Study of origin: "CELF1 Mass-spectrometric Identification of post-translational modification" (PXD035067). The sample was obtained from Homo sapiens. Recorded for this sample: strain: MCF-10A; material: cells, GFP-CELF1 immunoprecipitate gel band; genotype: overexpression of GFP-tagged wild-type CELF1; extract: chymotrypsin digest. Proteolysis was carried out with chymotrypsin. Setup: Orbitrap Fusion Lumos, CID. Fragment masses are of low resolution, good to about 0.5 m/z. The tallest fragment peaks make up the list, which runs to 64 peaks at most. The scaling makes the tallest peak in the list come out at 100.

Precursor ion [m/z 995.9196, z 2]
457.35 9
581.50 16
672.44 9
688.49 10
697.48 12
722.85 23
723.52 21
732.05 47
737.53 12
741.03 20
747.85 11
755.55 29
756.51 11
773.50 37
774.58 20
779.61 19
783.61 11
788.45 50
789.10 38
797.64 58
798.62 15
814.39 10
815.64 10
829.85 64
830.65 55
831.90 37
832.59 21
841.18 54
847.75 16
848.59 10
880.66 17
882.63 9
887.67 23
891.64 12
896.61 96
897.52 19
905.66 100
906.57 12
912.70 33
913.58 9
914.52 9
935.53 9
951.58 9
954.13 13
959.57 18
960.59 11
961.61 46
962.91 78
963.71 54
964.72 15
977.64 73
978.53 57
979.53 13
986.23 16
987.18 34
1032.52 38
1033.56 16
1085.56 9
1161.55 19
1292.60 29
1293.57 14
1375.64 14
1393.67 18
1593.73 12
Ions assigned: y8 (959.57), b3 (457.35), b6 (773.50), b9 (1032.52), b10 (1161.55), b11 (1292.60), b12 (1393.67), b12(2+) (697.48), b13(2+) (741.03), b14 (1593.73), b14(2+) (797.64), b15(2+) (841.18), b16(2+) (905.66), b6-H2O (755.55), b12-H2O (1375.64), a7 (832.59), p-H2O(2+) (987.18), b6+i (774.58), y8+i (960.59), b9+i (1033.56), b11+i (1293.57)
Call: RYHTSQSGDEMTSLSEY
Match confidence: 99%
Could also be: -
Share of listed intensity explained: 34%; Bonds covered: 10 of 16; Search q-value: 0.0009; Source protein: Heat shock protein HSP 90-beta (HSP90AB1, P08238); Residues: 456-472; Taxon: Homo sapiens; Neutral mass: 1989.825 Da